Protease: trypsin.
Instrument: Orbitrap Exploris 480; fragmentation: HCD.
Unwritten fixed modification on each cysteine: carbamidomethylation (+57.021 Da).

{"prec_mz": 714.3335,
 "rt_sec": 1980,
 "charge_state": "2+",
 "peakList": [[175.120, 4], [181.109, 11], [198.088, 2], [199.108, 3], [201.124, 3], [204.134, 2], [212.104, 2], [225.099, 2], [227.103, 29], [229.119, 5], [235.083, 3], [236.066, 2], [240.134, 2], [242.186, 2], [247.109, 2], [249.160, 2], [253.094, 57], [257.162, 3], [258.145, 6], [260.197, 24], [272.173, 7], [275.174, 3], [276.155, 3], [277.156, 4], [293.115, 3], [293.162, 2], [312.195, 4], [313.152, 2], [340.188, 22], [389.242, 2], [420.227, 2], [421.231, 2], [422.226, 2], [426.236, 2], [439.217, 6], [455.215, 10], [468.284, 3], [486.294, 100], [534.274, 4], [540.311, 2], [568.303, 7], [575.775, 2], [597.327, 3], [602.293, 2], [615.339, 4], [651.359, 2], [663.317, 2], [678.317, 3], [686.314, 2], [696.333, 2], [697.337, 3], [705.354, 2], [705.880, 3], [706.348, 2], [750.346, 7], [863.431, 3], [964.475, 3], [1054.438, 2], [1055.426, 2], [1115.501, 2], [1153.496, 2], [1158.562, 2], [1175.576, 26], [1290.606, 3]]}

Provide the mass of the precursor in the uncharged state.
Using (m/z − 1.00728) × 2, the mass is 1426.652 Da.

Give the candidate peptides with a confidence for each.
HDPNTISECVQK, 99%

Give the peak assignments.
225.099 is a2; 235.083 is b2-H2O; 253.094 is b2; 257.162 is y2-H2O; 258.145 is y2-NH3; 275.174 is y2; 313.152 is PNT internal; 426.236 is PNTI internal; 534.274 is y4; 663.317 is y5; 678.317 is b6; 750.346 is y6; 863.431 is y7; 964.475 is y8; 1054.438 is b9; 1153.496 is b10; 1158.562 is y10-NH3; 1175.576 is y10; 1290.606 is y11

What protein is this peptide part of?
Takeout-like protein (101743962, A0A2K8GME7), residues 36 to 47.

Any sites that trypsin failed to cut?
No.

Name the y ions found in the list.
y2, y4, y5, y6, y7, y8, y10 and y11.